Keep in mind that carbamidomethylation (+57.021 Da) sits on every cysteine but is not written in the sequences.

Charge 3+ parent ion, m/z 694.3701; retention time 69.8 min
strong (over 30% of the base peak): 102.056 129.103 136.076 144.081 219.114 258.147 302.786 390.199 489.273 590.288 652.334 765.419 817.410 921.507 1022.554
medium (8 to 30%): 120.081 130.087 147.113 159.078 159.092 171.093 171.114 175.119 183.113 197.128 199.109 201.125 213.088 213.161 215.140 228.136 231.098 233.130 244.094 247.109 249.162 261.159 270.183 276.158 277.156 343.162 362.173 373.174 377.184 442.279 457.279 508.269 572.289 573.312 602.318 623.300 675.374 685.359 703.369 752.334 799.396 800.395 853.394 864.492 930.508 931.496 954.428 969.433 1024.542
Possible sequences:
#1 TPYLDLNLETGVLYVNEK (confidence 99%)
Molecular formula: C95H149N21O31
Precursor mass error: +7.5 ppm
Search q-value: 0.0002
Order not fixed by the main ion series: T1-P2, L4-D5
Annotated peaks:
m/z 147.113: y1
m/z 276.158: y2
m/z 390.199: y3
m/z 489.273: y4
m/z 652.334: y5
m/z 765.419: y6
m/z 864.492: y7
m/z 921.507: y8
m/z 1022.554: y9
m/z 199.109: b2
m/z 362.173: b3
m/z 590.288: b5
m/z 703.369: b6
m/z 817.410: b7
m/z 930.508: b8
m/z 129.103: y1-H2O
m/z 130.087: y1-NH3
m/z 258.147: y2-H2O
m/z 373.174: y3-NH3
m/z 685.359: b6-H2O
m/z 799.396: b7-H2O
m/z 800.395: b7-NH3
m/z 171.114: a2
m/z 675.374: a6
m/z 159.078: TG internal
m/z 213.088: ET-H2O internal
m/z 213.161: VL internal
m/z 228.136: LN internal
m/z 231.098: ET internal
m/z 244.094: NE internal
m/z 249.162: YL-CO internal
m/z 270.183: GVL internal
m/z 277.156: YL internal
m/z 343.162: DLN internal
m/z 377.184: YVN internal
m/z 602.318: PYLDL internal
m/z 102.056: Imm-E
m/z 136.076: Imm-Y

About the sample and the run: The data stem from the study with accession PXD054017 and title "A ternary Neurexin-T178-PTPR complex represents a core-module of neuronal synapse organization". Species in the dataset: Mus musculus and Rattus norvegicus. Proteins were cut into peptides with trypsin. Note that fragmentation was by HCD.